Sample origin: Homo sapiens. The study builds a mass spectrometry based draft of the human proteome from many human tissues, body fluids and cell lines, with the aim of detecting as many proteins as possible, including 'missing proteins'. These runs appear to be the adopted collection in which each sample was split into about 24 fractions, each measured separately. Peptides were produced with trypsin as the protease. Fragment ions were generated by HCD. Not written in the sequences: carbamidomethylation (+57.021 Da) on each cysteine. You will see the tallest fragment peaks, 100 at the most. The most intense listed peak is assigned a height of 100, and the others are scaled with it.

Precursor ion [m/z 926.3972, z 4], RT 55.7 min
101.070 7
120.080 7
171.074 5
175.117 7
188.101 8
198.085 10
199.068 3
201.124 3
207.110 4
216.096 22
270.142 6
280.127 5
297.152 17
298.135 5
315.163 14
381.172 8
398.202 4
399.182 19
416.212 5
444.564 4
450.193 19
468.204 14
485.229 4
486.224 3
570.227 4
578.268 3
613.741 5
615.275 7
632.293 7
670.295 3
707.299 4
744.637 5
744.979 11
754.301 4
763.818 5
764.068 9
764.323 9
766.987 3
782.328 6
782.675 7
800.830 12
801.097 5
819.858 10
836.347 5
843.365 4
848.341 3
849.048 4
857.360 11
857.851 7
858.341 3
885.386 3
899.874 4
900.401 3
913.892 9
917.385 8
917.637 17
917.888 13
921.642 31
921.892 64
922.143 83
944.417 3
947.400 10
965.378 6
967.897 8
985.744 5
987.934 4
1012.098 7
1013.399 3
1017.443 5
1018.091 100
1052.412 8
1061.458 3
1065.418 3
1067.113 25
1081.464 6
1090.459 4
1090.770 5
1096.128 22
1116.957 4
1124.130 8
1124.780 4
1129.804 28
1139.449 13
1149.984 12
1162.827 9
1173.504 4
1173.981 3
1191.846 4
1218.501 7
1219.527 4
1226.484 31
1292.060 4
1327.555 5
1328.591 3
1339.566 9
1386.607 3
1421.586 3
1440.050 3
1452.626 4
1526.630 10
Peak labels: 175.117 = y1 +R; 578.268 = y4 +CKD; 707.299 = y5 +E; 836.347 = y6 +E; 965.378 = y7 +E; 1052.412 = y8 +S; 1139.449 = y9 +S; 570.227 = y9²⁺; 1226.484 = y10 +S; 613.741 = y10²⁺; 1339.566 = y11 +L; 670.295 = y11²⁺; 1452.626 = y12 +L; 967.897 = y16²⁺; 1017.443 = y17²⁺ +V; 1081.464 = y18²⁺ +Q; 1149.984 = y19²⁺ +H; 766.987 = y19³⁺; 1218.501 = y20²⁺ +H; 1292.060 = y21²⁺ +F; 1327.555 = y22²⁺ +A; 885.386 = y22³⁺; 947.400 = y24³⁺ +AD; 985.744 = y25³⁺ +D; 1526.630 = y26²⁺ +P; 1018.091 = y26³⁺; 1067.113 = y27³⁺ +F; 1096.128 = y28³⁺ +S; 1129.804 = y29³⁺ +T; 1162.827 = y30³⁺ +V; 1191.846 = y31³⁺ +S; 216.096 = b2 +QS; 315.163 = b3 +V; 416.212 = b4 +T; 198.085 = b2-H2O; 199.068 = b2-NH3; 297.152 = b3-H2O; 298.135 = b3-NH3; 398.202 = b4-H2O; 399.182 = b4-NH3; 485.229 = b5-H2O; 632.293 = b6-H2O; 944.417 = b17-NH3²⁺; 1116.957 = b20-NH3²⁺; 1173.504 = b21-NH3²⁺; 101.070 = a1; 188.101 = a2; 921.642 = precursor-H2O⁴⁺; 921.892 = precursor-NH3⁴⁺; 120.080 = immonium F; 922.143 = precursor-NH3⁴⁺ 13C
Best match: QSVTSFPDADAFHHQVHDDDLLSSSEEECKDR via the M+1 peak (probable, 90%)
Mods: only the fixed ones
Monoisotopic mass: 3700.5972 Da
Intensity explained: 69%
Protein: Emerin (EMD, P50402)
Position in protein: 119-150
Organism: Homo sapiens
Observed mass: 3701.560 Da (M+1 peak)